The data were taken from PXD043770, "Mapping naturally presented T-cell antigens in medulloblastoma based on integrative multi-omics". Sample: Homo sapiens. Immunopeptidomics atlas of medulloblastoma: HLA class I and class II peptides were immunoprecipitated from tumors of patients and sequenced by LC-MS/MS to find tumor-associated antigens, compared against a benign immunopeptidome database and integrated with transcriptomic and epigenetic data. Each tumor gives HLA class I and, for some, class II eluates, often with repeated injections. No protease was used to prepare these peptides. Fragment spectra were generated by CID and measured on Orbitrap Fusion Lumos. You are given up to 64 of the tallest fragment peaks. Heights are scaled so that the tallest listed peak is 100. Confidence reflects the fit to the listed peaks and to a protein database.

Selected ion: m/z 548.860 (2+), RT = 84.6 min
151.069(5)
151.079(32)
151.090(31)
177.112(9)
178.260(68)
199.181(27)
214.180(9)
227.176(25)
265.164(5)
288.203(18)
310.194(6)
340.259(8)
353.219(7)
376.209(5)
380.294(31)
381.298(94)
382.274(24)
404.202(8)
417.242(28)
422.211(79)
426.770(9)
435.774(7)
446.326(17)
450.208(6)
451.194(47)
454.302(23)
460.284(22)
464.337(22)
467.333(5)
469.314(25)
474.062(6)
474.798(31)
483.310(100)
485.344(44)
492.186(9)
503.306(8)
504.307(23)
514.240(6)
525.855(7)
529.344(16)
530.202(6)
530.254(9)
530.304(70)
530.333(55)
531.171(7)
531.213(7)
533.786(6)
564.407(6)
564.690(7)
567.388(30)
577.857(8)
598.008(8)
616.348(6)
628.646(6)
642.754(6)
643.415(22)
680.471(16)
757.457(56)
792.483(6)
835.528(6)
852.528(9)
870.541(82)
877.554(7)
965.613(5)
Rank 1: ILLNIIERL [0.99]
Chemical formula: C51H93N13O13
Calculated monoisotopic mass: 1095.7016 Da
Matched intensity: 40%
Cleavages seen: 7 of 8
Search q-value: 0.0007
Protein's organism: Homo sapiens
Peak labels:
151.069(5) <?>
151.079(32) <?>
151.090(31) <?>
177.112(9) <?>
178.260(68) <?>
199.181(27) <a2>
214.180(9) <?>
227.176(25) <b2>
265.164(5) <?>
288.203(18) <y2>
310.194(6) <?>
340.259(8) <b3>
353.219(7) <?>
376.209(5) <?>
380.294(31) <?>
381.298(94) <?>
382.274(24) <?>
404.202(8) <?>
417.242(28) <y3>
422.211(79) <?>
426.770(9) <y7-H2O^2+>
435.774(7) <y7^2+>
446.326(17) <?>
450.208(6) <?>
451.194(47) <?>
454.302(23) <b4>
460.284(22) <?>
464.337(22) <?>
467.333(5) <?>
469.314(25) <?>
474.062(6) <?>
474.798(31) <b8-NH3^2+>
483.310(100) <b8^2+>
485.344(44) <?>
492.186(9) <?>
503.306(8) <?>
504.307(23) <?>
514.240(6) <?>
525.855(7) <?>
529.344(16) <?>
530.202(6) <?>
530.254(9) <?>
530.304(70) <?>
530.333(55) <y4>
531.171(7) <?>
531.213(7) <?>
533.786(6) <?>
564.407(6) <?>
564.690(7) <?>
567.388(30) <b5>
577.857(8) <?>
598.008(8) <?>
616.348(6) <?>
628.646(6) <?>
642.754(6) <?>
643.415(22) <y5>
680.471(16) <b6>
757.457(56) <y6>
792.483(6) <b7-NH3>
835.528(6) <?>
852.528(9) <y7-H2O>
870.541(82) <y7>
877.554(7) <?>
965.613(5) <b8>